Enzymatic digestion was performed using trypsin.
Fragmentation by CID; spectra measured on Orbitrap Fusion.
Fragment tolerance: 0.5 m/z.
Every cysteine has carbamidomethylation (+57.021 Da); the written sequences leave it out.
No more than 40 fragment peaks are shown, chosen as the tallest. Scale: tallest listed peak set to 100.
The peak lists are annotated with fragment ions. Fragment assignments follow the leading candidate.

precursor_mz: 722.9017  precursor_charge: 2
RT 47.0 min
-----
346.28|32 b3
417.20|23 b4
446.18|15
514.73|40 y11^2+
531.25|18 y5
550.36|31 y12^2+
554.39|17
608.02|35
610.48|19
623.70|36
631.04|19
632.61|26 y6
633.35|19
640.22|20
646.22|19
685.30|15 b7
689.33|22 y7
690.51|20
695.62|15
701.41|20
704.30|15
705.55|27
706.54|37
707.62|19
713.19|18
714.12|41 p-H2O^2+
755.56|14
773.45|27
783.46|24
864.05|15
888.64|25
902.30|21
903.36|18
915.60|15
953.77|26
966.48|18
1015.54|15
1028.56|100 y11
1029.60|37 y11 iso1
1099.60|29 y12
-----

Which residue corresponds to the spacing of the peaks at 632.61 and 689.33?
The spacing of 56.72 matches glycine (G), whose residue mass is 57.02.

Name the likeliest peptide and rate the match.
VFVAPGNAGTALEAK (prob. 0.85) / VFVAPGNAGTAIEAK (prob. 0.15)
Mass alone cannot separate the I and L versions.

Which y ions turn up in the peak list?
y5, y6, y7, y11 and y12.